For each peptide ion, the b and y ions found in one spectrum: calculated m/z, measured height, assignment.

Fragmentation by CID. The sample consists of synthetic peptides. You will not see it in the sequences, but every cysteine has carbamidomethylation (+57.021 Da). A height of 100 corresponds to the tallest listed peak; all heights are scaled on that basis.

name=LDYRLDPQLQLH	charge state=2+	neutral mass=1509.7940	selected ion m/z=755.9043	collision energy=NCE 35
# m/e	relative abundance	Annotation
269.161	2	y2+
397.219	1	y3+
510.303	2	y4+
548.283	15	b4+
557.798	2	b9++
621.828	6	b10++
641.849	100	y10++
661.367	1	b5+
678.370	6	b11++
699.362	3	y11++
735.415	31	y6+
776.394	31	b6+
963.526	1	y8+
1001.505	3	b8+
1114.589	5	b9+
1242.648	7	b10+
1355.732	14	b11+

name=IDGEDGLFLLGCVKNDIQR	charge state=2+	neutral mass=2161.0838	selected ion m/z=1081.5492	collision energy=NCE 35
# m/e	relative abundance	Annotation
416.262	9	y3+
531.289	2	y4+
587.231	3	b6+
601.819	2	y10++
645.331	12	y5+
658.361	2	y11++
700.315	1	b7+
731.895	7	y12++
759.387	1	b14++
773.426	16	y6+
788.437	3	y13++
816.948	69	y14++
847.383	7	b8+
872.495	11	y7+
874.462	10	y15++
938.983	1	y16++
960.467	9	b9+
967.494	100	y17++
994.493	2	b18++
1025.007	11	y18++
1032.526	13	y8+
1073.551	12	b10+
1089.547	58	y9+
1130.573	2	b11+
1202.631	42	y10+
1290.604	2	b12+
1315.715	32	y11+
1389.672	3	b13+
1462.783	26	y12+
1517.767	2	b14+
1575.868	3	y13+
1631.810	2	b15+
1632.889	6	y14+
1746.837	12	b16+
1747.916	3	y15+
1859.921	2	b17+
1987.979	6	b18+

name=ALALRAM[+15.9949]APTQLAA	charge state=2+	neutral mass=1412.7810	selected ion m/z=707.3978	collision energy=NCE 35
# m/e	relative abundance	Annotation
274.176	1	y3+
402.235	1	y4+
525.351	6	b5+
570.813	34	b11++
579.819	2	y11++
596.388	4	b6+
600.335	20	y6+
615.337	3	y12++
627.355	70	b12++
662.874	100	b13++
671.372	14	y7+
743.423	14	b7+
814.460	28	b8+
818.408	2	y8+
889.445	7	y9+
1012.561	3	b10+
1045.546	2	y10+
1140.619	7	b11+

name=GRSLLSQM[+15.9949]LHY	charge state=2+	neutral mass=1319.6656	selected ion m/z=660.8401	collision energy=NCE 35
# m/e	relative abundance	Annotation
301.162	9	b3+
319.140	24	y2+
414.246	3	b4+
432.224	6	y3+
445.232	6	b8++
501.774	3	b9++
527.330	18	b5+
570.303	100	b10++
579.260	29	y4+
614.362	6	b6+
742.421	9	b7+
794.350	12	y6+
889.456	12	b8+
907.434	3	y7+
1002.540	50	b9+
1139.599	9	b10+

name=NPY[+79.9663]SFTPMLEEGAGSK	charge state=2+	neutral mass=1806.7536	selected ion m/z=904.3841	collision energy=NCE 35
# m/e	relative abundance	Annotation
419.225	3	y5+
455.133	2	b3+
542.165	4	b4+
548.267	4	y6+
560.271	1	y11++
677.310	7	y7+
689.233	5	b5+
790.281	31	b6+
798.836	4	y14++
847.363	34	y15++
887.333	12	b7+
921.435	2	y9+
1018.374	100	b8+
1119.535	27	y11+
1131.458	4	b9+
1260.501	2	b10+
1266.604	10	y12+
1353.635	15	y13+
1389.543	2	b11+
1446.565	1	b12+
1517.602	2	b13+
1596.665	2	y14+
1661.655	2	b15+

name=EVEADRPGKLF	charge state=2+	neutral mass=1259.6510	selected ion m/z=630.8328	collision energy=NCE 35
# m/e	relative abundance	Annotation
229.118	13	b2+
279.170	9	y2+
350.667	2	b6++
358.161	22	b3+
359.224	8	y6++
399.193	2	b7++
407.265	3	y3+
416.737	4	y7++
429.198	8	b4+
452.256	13	y8++
464.287	2	y4+
491.751	4	b9++
516.777	17	y9++
544.225	7	b5+
548.293	100	b10++
561.340	21	y5+
566.311	37	y10++
700.326	45	b6+
717.441	31	y6+
797.379	5	b7+
832.468	22	y7+
854.400	9	b8+
903.505	31	y8+
982.495	37	b9+
1032.547	12	y9+